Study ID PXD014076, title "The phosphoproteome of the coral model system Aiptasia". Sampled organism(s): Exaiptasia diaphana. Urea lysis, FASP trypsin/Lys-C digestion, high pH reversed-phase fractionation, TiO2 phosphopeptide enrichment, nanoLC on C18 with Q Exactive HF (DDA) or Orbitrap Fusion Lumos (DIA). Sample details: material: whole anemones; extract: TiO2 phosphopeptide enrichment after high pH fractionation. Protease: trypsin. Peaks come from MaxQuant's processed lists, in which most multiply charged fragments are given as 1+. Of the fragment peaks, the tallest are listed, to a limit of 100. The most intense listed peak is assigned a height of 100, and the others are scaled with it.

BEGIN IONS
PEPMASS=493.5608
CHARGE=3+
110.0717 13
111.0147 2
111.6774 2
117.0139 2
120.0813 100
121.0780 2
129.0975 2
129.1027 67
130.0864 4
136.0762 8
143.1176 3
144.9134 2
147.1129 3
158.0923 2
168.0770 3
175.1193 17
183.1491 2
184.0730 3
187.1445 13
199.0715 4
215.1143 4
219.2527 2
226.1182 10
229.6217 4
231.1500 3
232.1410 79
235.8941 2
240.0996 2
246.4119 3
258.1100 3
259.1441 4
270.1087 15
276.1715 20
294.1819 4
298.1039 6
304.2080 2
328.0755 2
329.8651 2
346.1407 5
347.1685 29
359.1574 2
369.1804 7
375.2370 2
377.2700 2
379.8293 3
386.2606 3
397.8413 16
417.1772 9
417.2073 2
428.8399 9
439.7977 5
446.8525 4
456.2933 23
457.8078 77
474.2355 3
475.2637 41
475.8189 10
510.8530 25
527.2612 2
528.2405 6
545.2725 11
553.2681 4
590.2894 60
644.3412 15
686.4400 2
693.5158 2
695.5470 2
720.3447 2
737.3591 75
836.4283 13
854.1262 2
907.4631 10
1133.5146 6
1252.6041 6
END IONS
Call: KFS[Phospho]EAVFDKDGR
Confidence: 99%
Modifications: phosphorylation on S3
Share of listed intensity explained: 55%
Cleavages seen: 9 of 11
Protein match: Ion transport domain-containing protein (A0A913X376)
Location: 56-67
Taxon: Exaiptasia diaphana
Marked peaks: [(120.08, "imm(F)"), (158.09, "y1-NH3"), (175.12, "y1"), (215.11, "y2-NH3"), (229.62, "y4-NH3^2"), (232.14, "y2"), (259.14, "b2-NH3"), (276.17, "b2"), (347.17, "y3"), (359.16, "internal-DKD"), (369.18, "y6^2"), (474.24, "b4-H3PO4"), (475.26, "y4"), (545.27, "b5-H3PO4"), (553.27, "y10-H3PO4^2"), (590.29, "y5"), (644.34, "b6-H3PO4"), (737.36, "y6"), (836.43, "y7"), (907.46, "y8"), (1252.60, "y11-H3PO4")]